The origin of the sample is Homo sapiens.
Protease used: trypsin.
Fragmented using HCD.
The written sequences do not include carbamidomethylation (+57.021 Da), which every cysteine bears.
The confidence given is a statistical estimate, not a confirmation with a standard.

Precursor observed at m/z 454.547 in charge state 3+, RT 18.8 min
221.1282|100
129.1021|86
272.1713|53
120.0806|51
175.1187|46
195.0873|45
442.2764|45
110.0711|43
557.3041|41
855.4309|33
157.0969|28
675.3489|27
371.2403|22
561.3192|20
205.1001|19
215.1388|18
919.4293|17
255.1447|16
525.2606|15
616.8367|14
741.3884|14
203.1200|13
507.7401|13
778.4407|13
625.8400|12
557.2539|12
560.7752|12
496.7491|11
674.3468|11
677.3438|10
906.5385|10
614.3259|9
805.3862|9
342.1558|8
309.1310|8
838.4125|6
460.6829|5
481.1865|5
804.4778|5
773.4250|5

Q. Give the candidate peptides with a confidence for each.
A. TFGHNTM[+15.9949]DAVPR (very high, 99%)

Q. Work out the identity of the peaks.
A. 110.0711: immonium H; 120.0806: immonium F; 175.1187: y1; 195.0873: int. GH; 221.1282: a2; 255.1447: y2-NH3; 272.1713: y2; 309.1310: int. GHN; 342.1558: int. FGH; 371.2403: y3; 442.2764: y4; 460.6829: b8²⁺; 557.3041: y5; 741.3884: y7-CH4SO; 805.3862: y7; 855.4309: y8-CH4SO; 919.4293: y8

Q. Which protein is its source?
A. Solute carrier family 12 member 2 (SLC12A2, P55011), residues 212 to 223.

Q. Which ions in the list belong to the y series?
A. y1, y2, y3, y4, y5, y7 and y8.